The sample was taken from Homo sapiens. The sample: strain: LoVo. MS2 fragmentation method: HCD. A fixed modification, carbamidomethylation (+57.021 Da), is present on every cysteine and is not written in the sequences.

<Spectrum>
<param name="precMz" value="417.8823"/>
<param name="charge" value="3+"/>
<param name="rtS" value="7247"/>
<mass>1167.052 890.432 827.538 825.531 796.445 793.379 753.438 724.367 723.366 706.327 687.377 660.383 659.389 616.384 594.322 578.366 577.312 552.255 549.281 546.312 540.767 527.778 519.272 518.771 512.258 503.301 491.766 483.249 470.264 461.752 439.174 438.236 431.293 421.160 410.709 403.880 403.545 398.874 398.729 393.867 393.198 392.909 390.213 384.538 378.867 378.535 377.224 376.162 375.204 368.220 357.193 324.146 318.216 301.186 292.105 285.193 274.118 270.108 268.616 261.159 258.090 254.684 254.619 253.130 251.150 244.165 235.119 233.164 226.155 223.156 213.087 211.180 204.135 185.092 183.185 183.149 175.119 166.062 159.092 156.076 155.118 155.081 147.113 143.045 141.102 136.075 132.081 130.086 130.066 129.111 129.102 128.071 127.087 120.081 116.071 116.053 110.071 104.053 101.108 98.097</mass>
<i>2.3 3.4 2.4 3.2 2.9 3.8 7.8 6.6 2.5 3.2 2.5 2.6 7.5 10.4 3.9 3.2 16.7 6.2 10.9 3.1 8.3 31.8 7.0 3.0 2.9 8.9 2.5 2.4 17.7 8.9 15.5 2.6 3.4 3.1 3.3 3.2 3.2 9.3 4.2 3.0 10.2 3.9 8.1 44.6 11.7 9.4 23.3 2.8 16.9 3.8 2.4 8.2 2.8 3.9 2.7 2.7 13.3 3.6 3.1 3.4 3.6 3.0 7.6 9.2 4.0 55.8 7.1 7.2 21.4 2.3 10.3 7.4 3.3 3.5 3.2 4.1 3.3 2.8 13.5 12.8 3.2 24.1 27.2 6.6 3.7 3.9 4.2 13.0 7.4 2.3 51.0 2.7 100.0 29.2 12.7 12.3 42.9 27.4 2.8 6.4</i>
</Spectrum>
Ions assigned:
mz,ion
101.108,imm(K)
104.053,imm(M)
110.071,imm(H)
129.102,y1-H2O
130.086,y1-NH3
147.113,y1
159.092,imm(W)
226.155,y2-H2O
244.165,y2
357.193,y3-H2O
375.204,y3
377.224,y6^2+
384.538,y9^3+
439.174,internal DWH
461.752,y7-NH3^2+
470.264,y7^2+
503.301,y4
518.771,y8-H2O^2+
527.778,y8^2+
552.255,internal DWHL
616.384,y5
753.438,y6
Plausible peptides:
  (+43.01)-GPDWHLKMPK, 0.99
Theoretical neutral mass: 1250.6230 Da; Precursor error: +1.6 ppm; Intensity explained: 45%; Cleavages seen: 9 of 9; Protein match: Neuroblast differentiation-associated protein AHNAK (AHNAK, Q09666); Organism: Homo sapiens; Residues the ladder does not order: none